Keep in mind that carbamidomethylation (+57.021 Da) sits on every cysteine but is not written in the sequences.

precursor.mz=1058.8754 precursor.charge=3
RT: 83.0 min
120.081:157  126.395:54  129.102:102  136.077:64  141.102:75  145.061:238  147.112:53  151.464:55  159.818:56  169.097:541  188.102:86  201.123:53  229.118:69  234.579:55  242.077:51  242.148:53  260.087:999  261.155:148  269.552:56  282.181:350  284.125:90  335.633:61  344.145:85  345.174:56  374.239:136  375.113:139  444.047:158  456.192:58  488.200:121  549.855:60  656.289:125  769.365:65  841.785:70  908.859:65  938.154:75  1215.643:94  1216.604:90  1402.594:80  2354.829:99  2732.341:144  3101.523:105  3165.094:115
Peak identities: 147.112 is y1 +K, 261.155 is y2 +N, 374.239 is y3 +L, 1215.643 is y11, 145.061 is b2 +SG, 260.087 is b3 +D, 488.200 is b5 +LD, 656.289 is b7 +PA, 769.365 is b8 +I, 129.102 is y1-H2O, 242.077 is b3-H2O, 141.102 is internal PA-CO, 169.097 is internal PA, 201.123 is internal IS, 229.118 is internal DL, 282.181 is internal PAI, 284.125 is internal DPA, 344.145 is internal DLD, 120.081 is imm(F)
Plausible peptides:
* SGDLDPAIIGFIM[Oxidation]NEEKISADQVNNILNK | very likely, 90%
Chemical formula: C137H224N36O48S | Precursor error: +4.1 ppm | Share of listed intensity explained: 66% | Backbone bonds with an ion: 9 of 28

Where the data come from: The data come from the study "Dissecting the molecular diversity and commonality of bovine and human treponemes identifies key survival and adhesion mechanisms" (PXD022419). The sample: material: cell pellet. Protein cleavage by trypsin. The instrument in this experiment was Q Exactive.